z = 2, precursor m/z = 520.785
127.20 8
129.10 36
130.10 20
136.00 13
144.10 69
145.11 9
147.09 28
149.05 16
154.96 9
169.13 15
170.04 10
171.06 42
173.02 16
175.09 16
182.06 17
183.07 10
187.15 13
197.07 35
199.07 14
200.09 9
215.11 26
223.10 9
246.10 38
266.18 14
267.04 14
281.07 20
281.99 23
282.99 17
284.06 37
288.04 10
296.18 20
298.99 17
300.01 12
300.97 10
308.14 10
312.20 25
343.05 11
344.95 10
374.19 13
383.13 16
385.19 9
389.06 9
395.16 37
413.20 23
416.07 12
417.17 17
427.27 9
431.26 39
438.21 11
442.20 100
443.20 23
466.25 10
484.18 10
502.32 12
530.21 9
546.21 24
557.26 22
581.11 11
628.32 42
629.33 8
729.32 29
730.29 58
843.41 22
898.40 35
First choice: (-17.03)-QSLTADPVVK
Confidence: 0.99
Mods: ammonia loss on the N-terminus | Formula: C46H77N11O16 | Calculated mass: 1039.5550 Da | Matched intensity: 42% | Cleavages seen: 7 of 9 | Source protein: Heat shock 70 kDa protein 4 (Hspa4, O88600) | Observed mass: 1039.555 Da | Order not shown by the fragments: Q1-S2, P7-V8
What each peak is:
y4+ 442.20
a2+ 171.06
y6+ 628.32
y2+ 246.10
a3+ 284.06
b4-H2O+ 395.16
y1-H2O+ 129.10
y7+ 729.32
y1+ 147.09
b3+ 312.20
b4+ 413.20
y4+ isotope 443.20
y5+ 557.26
b2-NH3+ 182.06
b2+ 199.07
b6-H2O+ 581.11
b5-H2O+ 466.25
b5+ 484.18
a4+ 385.19
y6+ isotope 629.33

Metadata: The analysed material came from Rattus norvegicus. Conditions of this sample: strain: Sprague Dawley; material: ventral tegmental area tissue; extract: RIPA lysate, SDS-PAGE in-gel trypsin digest. Spectra were acquired on Orbitrap Fusion Lumos. Low-resolution MS/MS; allow 0.5 m/z on fragment masses.